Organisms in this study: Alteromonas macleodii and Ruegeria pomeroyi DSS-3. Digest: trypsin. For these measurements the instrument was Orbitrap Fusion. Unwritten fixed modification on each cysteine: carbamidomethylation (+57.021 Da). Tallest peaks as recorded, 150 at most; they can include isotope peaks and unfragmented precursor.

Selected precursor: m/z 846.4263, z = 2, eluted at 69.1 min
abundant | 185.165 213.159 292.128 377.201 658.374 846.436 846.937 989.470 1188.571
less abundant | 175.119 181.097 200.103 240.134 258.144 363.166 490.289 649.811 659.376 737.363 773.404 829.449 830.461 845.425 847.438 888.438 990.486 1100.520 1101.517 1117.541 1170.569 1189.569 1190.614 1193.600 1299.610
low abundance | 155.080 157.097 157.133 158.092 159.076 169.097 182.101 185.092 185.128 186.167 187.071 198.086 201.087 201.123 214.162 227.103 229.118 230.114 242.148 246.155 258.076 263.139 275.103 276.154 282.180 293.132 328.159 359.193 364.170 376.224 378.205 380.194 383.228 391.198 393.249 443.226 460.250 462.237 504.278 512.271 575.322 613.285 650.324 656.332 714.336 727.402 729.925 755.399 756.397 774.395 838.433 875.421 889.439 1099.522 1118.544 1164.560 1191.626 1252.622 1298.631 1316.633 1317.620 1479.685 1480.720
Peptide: LVYQAQTDDPALTEK (0.99)
PTMs: none; Calculated monoisotopic mass: 1690.8414 Da; Mass error: -2.0 ppm; Explained intensity: 55%; Protein match: DUF1638 domain-containing protein (SPO2162, Q5LRG6); Residues: 170-184; Measured neutral mass: 1690.838 Da; Order taken from the database: L1-V2, P10-A11, E14-K15
Peak labels:
- 276.154: y2
- 377.201: y3
- 490.289: y4
- 658.374: y6
- 773.404: y7
- 888.438: y8
- 989.470: y9
- 1117.541: y10
- 1188.571: y11
- 1316.633: y12
- 1479.685: y13
- 213.159: b2
- 376.224: b3
- 504.278: b4
- 575.322: b5
- 258.144: y2-H2O
- 359.193: y3-H2O
- 755.399: y7-H2O
- 1099.522: y10-H2O
- 1100.520: y10-NH3
- 1170.569: y11-H2O
- 1299.610: y12-NH3
- 649.811: y12-H2O++
- 1298.631: b12-NH3
- 185.165: a2
- 157.133: int(AL-CO)
- 169.097: int(PA)
- 185.128: int(AL)
- 200.103: int(QA)
- 230.114: int(QT)
- 263.139: int(VY)
- 282.180: int(PAL)
- 292.128: int(YQ)
- 328.159: int(QAQ)
- 363.166: int(YQA)
- 383.228: int(PALT)
- 391.198: int(VYQ)
- 462.237: int(VYQA)
- 512.271: int(PALTE)
- 186.167: a2 isotope
- 214.162: b2 isotope
- 293.132: int(YQ) isotope
- 364.170: int(YQA) isotope
- 378.205: y3 isotope
- 659.376: y6 isotope
- 889.439: y8 isotope
- 1101.517: y10-NH3 isotope
- 1118.544: y10 isotope
- 1189.569: y11 isotope